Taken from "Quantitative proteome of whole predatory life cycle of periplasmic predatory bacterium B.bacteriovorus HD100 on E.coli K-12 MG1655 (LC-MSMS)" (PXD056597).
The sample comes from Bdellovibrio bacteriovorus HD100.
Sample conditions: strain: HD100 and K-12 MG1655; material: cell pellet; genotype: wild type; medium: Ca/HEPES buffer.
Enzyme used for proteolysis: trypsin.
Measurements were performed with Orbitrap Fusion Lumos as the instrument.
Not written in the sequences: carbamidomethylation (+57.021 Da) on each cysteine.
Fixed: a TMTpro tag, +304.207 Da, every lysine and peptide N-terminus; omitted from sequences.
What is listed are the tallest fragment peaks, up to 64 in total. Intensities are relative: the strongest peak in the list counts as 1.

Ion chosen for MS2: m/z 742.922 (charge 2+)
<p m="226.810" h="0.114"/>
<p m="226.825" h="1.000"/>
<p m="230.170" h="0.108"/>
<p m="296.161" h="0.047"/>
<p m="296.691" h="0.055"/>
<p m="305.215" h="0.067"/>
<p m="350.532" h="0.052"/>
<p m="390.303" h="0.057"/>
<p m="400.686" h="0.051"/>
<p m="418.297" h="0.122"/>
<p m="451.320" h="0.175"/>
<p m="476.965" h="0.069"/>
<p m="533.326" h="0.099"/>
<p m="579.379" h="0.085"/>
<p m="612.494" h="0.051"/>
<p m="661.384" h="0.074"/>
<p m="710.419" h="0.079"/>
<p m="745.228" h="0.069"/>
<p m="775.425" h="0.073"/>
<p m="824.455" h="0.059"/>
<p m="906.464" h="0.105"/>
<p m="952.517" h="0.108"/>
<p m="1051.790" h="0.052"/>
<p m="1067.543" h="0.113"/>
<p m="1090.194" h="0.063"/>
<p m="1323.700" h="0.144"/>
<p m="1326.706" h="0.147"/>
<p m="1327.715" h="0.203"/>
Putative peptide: IDQNMQK (very strong)
Chemical formula: C51[13C]14H111N13[15N]4O19S
Bond coverage: 6 of 6
Protein: DUF2802 domain-containing protein (Bd0627, Q6MQ57)
Location: 89-95
Species: Bdellovibrio bacteriovorus
Measured neutral mass: 1483.829 Da
Order taken from the database: none
Peak labels:
- 305.215: tag ion
- 390.303: a1
- 418.297: b1
- 451.320: y1
- 533.326: b2
- 579.379: y2
- 661.384: b3
- 710.419: y3
- 775.425: b4
- 824.455: y4
- 906.464: b5
- 952.517: y5
- 1067.543: y6